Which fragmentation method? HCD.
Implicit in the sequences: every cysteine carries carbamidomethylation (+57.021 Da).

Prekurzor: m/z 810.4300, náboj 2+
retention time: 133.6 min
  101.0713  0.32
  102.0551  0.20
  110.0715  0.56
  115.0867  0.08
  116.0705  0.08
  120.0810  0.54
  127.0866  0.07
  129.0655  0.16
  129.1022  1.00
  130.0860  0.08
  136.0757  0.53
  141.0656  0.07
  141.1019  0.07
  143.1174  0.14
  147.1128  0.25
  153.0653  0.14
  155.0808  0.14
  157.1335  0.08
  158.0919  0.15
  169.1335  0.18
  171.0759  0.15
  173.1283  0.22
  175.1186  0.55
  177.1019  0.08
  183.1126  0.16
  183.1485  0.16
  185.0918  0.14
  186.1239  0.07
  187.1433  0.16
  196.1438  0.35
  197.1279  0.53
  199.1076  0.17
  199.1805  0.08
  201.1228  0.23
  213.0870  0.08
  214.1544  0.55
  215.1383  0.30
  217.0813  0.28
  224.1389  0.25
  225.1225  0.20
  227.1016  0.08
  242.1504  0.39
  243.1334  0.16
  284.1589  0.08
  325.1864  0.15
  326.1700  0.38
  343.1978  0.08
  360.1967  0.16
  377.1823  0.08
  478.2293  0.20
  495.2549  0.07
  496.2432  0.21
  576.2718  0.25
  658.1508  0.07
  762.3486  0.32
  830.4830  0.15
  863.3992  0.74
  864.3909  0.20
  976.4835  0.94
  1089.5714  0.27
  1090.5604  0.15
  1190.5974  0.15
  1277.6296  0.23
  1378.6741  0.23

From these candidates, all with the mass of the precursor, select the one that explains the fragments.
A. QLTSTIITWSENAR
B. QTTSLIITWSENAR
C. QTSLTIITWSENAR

Choice A, QLTSTIITWSENAR. Series b and y, matched ions: 12 for A, 7 for B and 8 for C.

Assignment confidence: fairly high
Peak identities: y1+ 175.1186, y3+ 360.1967, y5+ 576.2718, y6+ 762.3486, y7+ 863.3992, y8+ 976.4835, y9+ 1089.5714, y10+ 1190.5974, y11+ 1277.6296, y12+ 1378.6741, b2+ 242.1504, b3+ 343.1978, y1-NH3+ 158.0919, b2-H2O+ 224.1389, b2-NH3+ 225.1225, b3-H2O+ 325.1864, b3-NH3+ 326.1700, a1+ 101.0713, a2+ 214.1544, internal LT-CO 187.1433, internal LT-H2O 197.1279, internal LT 215.1383, internal SE 217.0813, imm. E 102.0551